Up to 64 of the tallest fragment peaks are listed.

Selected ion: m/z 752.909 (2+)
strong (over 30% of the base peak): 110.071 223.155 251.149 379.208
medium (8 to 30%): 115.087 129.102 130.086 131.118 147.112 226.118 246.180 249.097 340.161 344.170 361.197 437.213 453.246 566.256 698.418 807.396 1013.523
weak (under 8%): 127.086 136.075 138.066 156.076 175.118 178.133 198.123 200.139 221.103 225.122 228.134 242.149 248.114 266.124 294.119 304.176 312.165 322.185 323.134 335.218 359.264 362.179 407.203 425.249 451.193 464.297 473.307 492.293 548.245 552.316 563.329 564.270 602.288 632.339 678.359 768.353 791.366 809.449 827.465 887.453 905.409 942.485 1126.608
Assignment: LQHLADEPQNLVK
Probability correct: 99%
PTMs: none; Elemental formula: C66H109N19O21; Theoretical neutral mass: 1503.8045 Da; Matched intensity: 74%; Bond coverage: 10 of 12; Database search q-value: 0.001; Organism: Vicugna pacos; Stretches of unproven order: L1-Q2, P8-Q9
Marked peaks: 147.112 = y1, 246.180 = y2, 359.264 = y3, 473.307 = y4, 698.418 = y6, 827.465 = y7, 942.485 = y8, 1013.523 = y9, 1126.608 = y10, 632.339 = y11(2+), 242.149 = b2, 379.208 = b3, 492.293 = b4, 563.329 = b5, 678.359 = b6, 807.396 = b7, 129.102 = y1-H2O, 130.086 = y1-NH3, 809.449 = y7-H2O, 225.122 = b2-NH3, 361.197 = b3-H2O, 362.179 = b3-NH3, 464.297 = a4, 198.123 = internal PQ-CO, 200.139 = internal NL-CO, 223.155 = internal HL-CO, 226.118 = internal PQ, 228.134 = internal NL, 251.149 = internal HL, 266.124 = internal QH, 322.185 = internal HLA, 340.161 = internal PQN, 437.213 = internal HLAD, 453.246 = internal PQNL, 552.316 = internal PQNLV, 110.071 = H immonium

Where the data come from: The sample comes from Vicugna pacos. The protein sample was treated with trypsin for digestion. Instrument: Q Exactive (fragmentation by HCD).